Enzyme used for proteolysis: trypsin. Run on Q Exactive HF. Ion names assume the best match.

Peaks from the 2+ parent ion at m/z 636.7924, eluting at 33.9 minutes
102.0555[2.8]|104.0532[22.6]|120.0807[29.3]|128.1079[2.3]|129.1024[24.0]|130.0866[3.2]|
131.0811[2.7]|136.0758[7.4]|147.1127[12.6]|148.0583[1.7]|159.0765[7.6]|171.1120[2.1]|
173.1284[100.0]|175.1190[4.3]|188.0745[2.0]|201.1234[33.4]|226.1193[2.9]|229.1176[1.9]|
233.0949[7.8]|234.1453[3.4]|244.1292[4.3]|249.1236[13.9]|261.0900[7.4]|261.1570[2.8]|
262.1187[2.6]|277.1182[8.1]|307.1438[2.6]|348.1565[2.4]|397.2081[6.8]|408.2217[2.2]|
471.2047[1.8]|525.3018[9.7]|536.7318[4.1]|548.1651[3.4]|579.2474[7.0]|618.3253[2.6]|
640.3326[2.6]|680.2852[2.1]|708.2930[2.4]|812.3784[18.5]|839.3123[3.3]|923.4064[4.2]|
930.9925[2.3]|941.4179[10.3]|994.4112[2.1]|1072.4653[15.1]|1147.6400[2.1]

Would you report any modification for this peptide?
No modifications to list.

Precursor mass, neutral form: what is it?
M = (m/z − 1.00728) × 2 = 1271.570 Da.

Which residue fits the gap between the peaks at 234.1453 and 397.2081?
Delta = 163.0628; match: tyrosine (Y) (residue mass 163.0633).

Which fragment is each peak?
147.11 y1; 234.15 y2; 397.21 y3; 525.30 y4; 640.33 y5; 812.38 y7; 941.42 y8; 1072.47 y9; 536.73 y9 2+; 201.12 b2; 129.10 y1-H2O; 130.09 y1-NH3; 923.41 y8-H2O; 173.13 a2; 233.09 ME-CO internal; 244.13 DK internal; 261.09 ME internal; 102.06 Imm-E; 104.05 Imm-M; 136.08 Imm-Y

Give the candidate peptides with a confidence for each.
SIMEGDDKYSK
Reliability: 99%